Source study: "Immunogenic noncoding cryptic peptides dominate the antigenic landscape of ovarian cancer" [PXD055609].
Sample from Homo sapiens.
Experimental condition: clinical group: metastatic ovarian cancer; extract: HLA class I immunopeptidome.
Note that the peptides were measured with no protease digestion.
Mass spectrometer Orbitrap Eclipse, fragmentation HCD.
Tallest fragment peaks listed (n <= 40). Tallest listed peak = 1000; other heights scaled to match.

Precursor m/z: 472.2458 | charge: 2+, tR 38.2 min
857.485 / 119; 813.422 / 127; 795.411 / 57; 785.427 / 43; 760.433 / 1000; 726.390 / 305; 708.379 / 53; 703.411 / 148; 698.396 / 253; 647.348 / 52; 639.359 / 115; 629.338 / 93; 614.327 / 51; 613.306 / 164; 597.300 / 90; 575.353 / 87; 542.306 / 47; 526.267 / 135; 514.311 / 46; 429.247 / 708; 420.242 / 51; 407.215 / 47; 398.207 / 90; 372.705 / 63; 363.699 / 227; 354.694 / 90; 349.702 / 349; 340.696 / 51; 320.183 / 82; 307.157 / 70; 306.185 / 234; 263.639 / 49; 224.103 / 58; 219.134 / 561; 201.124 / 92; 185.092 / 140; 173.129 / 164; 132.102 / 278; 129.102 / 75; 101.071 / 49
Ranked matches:
1. TPQAQAQSL	very high
PTMs: none
Bonds covered: 5 of 8
Precursor neutral mass: 942.477 Da
Ion assignments: 101.07 -> imm Q, 132.10 -> y1, 201.12 -> y2-H2O, 219.13 -> y2, 398.21 -> b4, 526.27 -> b5, 597.30 -> b6
Probably mixed in: SPGQRSISL/2 at m/z 472.76, with 185.09 -> b2, 575.35 -> y5, 613.31 -> b6, 703.41 -> y6, 726.39 -> b7, 760.43 -> y7, 813.42 -> b8, 857.49 -> y8